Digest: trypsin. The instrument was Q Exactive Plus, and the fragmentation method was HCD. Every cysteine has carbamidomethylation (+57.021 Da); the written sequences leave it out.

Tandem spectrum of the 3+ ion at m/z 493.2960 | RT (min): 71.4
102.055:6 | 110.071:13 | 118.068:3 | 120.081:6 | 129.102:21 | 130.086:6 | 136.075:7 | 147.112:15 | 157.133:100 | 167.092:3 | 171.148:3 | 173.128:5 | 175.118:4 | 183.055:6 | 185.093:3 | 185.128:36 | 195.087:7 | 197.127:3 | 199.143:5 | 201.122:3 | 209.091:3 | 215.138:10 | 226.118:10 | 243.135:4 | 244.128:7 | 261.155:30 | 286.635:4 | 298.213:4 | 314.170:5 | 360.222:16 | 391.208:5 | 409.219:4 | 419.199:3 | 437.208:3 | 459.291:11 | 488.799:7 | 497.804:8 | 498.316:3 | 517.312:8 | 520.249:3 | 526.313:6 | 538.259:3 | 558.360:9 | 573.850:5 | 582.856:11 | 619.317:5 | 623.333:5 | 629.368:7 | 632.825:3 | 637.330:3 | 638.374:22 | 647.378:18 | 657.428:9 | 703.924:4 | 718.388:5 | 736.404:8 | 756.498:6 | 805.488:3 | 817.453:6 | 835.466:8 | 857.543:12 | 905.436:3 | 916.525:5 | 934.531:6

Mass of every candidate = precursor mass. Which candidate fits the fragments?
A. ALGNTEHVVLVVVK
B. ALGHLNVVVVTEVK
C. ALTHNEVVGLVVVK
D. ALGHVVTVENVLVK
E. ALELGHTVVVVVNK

E
b and y ions that find a matching peak: 5 for A, 4 for B, 5 for C, 4 for D and 15 for E.

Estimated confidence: 0.99
Labelled peaks: E immonium = 102.055; H immonium = 110.071; y1-H2O = 129.102; y1-NH3 = 130.086; y1 = 147.112; a2 = 157.133; int(GH-CO) = 167.092; int(VV-CO) = 171.148; int(TV-CO) = 173.128; b2 = 185.128; int(GH) = 195.087; int(VV) = 199.143; int(TV) = 201.122; int(LE-CO) = 215.138; int(LE) = 243.135; y2-NH3 = 244.128; y2 = 261.155; int(VVV) = 298.213; b3 = 314.170; y3 = 360.222; int(LGHT) = 409.219; y4 = 459.291; y9-H2O²⁺ = 488.799; y9²⁺ = 497.804; y10-H2O²⁺ = 517.312; y10²⁺ = 526.313; y5 = 558.360; y11-H2O²⁺ = 573.850; y11²⁺ = 582.856; y12-H2O²⁺ = 638.374; y12²⁺ = 647.378; y6 = 657.428; y13²⁺ = 703.924; y7 = 756.498; y8 = 857.543